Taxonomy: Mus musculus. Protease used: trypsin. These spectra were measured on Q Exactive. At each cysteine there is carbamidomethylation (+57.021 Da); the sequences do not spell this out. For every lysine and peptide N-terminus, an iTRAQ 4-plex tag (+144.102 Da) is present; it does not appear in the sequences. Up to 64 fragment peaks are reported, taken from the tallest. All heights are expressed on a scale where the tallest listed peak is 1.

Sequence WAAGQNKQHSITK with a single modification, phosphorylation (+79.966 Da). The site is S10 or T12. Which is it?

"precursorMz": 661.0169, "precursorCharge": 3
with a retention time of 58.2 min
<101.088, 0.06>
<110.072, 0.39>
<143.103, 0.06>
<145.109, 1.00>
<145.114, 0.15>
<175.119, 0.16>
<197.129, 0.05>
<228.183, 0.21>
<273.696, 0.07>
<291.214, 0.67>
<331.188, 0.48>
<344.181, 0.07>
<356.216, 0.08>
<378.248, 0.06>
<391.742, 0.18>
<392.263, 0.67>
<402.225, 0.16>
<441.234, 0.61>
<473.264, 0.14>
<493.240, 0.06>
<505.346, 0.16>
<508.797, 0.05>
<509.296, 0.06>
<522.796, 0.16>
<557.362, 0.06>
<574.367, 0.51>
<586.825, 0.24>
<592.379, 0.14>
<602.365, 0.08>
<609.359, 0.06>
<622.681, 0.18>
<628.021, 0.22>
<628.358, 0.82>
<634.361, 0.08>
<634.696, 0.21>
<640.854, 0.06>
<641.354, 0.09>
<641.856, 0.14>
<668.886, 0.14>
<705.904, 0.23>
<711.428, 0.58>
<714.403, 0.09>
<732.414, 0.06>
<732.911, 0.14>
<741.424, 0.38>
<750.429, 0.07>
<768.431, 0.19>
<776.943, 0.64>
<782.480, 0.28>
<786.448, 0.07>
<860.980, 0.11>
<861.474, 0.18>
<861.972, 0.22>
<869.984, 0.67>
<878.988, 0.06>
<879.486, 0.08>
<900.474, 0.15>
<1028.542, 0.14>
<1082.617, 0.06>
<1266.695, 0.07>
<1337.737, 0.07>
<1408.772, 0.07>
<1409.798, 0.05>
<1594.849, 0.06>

WAAGQNKQHS(ph)ITK, with S10 as the site. There is a fit between y2+ at 392.263 and y3+ at 505.346 and S10, and none between y2+ at 392.263 and y3+ at 505.346 and T12.

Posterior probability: 99%
Ions assigned: 110.072 [immonium H], 145.109 [cleaved tag], 291.214 [y1+], 331.188 [b1+], 356.216 [y5-H3PO4++], 392.263 [y2+], 402.225 [b2+], 473.264 [b3+], 505.346 [y3+], 522.796 [b7++], 574.367 [y4-H3PO4+], 586.825 [b8++], 628.358 [prec-H3PO4+++], 705.904 [y10-H3PO4++], 711.428 [y5-H3PO4+], 741.424 [y11-H3PO4++], 776.943 [y12-H3PO4++]